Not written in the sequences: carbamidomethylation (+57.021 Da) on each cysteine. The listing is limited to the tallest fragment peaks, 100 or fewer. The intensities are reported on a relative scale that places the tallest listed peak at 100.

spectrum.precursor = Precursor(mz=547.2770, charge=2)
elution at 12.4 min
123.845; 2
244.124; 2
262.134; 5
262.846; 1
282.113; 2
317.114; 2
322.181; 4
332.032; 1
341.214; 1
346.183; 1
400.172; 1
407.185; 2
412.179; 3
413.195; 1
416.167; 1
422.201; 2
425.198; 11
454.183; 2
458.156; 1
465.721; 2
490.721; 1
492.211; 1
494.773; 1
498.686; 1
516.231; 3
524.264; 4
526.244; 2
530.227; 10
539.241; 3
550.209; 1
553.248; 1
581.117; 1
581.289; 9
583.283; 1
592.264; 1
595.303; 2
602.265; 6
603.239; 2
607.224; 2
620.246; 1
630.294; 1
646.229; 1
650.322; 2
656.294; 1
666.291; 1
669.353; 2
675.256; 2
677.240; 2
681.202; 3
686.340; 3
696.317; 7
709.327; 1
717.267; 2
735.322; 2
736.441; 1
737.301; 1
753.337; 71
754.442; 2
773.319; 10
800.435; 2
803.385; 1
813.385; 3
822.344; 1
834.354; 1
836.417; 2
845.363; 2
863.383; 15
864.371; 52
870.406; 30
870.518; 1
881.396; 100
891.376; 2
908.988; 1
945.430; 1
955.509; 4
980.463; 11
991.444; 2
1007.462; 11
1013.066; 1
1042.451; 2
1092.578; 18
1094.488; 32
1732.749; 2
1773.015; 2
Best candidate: LVQGDGVYDK (confidence 99%)
Modified residues: none
Monoisotopic mass: 1092.5451 Da
Error: -5.2 ppm
Explained intensity: 55%
Bond coverage: 7 of 9
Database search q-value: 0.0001
Source protein: Ubiquitin carboxyl-terminal hydrolase (PDIGIT_LOCUS9421, A0A9W4UHZ1)
Protein's organism: Periconia digitata
Measured neutral mass: 1092.539 Da
Ions assigned: 341.214 (b3); 425.198 (y3); 524.264 (y4); 581.289 (y5); 669.353 (b7); 696.317 (y6); 735.322 (y7-H2O); 753.337 (y7); 863.383 (y8-H2O); 864.371 (y8-NH3); 881.396 (y8); 980.463 (y9)

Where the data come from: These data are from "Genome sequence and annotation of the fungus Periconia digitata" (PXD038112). Sample species: Periconia digitata. Conditions of this sample: strain: Y3 (CNCM I-4278); material: mycelium. Protease: trypsin. The spectra were recorded on timsTOF Pro.